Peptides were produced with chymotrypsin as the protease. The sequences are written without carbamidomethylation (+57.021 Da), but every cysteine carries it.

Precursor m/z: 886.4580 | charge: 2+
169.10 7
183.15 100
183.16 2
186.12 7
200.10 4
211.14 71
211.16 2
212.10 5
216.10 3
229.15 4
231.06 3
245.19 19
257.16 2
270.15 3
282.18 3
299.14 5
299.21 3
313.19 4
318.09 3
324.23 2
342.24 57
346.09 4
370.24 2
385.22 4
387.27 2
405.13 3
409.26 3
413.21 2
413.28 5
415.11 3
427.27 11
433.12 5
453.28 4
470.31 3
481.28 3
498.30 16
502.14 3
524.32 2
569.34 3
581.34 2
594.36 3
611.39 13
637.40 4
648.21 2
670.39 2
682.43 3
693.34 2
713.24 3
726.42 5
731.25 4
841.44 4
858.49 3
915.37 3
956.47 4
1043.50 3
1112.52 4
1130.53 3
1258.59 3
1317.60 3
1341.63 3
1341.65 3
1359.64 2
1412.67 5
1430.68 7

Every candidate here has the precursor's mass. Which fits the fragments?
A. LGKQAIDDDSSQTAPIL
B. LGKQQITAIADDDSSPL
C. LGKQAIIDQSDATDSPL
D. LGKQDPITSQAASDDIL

Choose A, LGKQAIDDDSSQTAPIL. Count of matched b and y ions: 15 for A, 3 for B, 5 for C and 3 for D.

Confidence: 0.99
Identified fragments: y2 at 245.19 | internal TAP at 270.15 | b3-NH3 at 282.18 | b3 at 299.21 | internal QAI at 313.19 | internal DDS at 318.09 | y3-H2O at 324.23 | y3 at 342.24 | internal DDD at 346.09 | internal GKQA at 385.22 | internal DDSS at 405.13 | b4-H2O at 409.26 | y4 at 413.28 | b4 at 427.27 | internal DDDS at 433.12 | a5 at 470.31 | b5-NH3 at 481.28 | b5 at 498.30 | b6-NH3 at 594.36 | b6 at 611.39 | b7 at 726.42 | b8 at 841.44 | b9 at 956.47 | b10 at 1043.50 | b11-H2O at 1112.52 | b11 at 1130.53 | b12 at 1258.59 | b13-H2O at 1341.63 | b13 at 1359.64 | b14-H2O at 1412.67 | b14 at 1430.68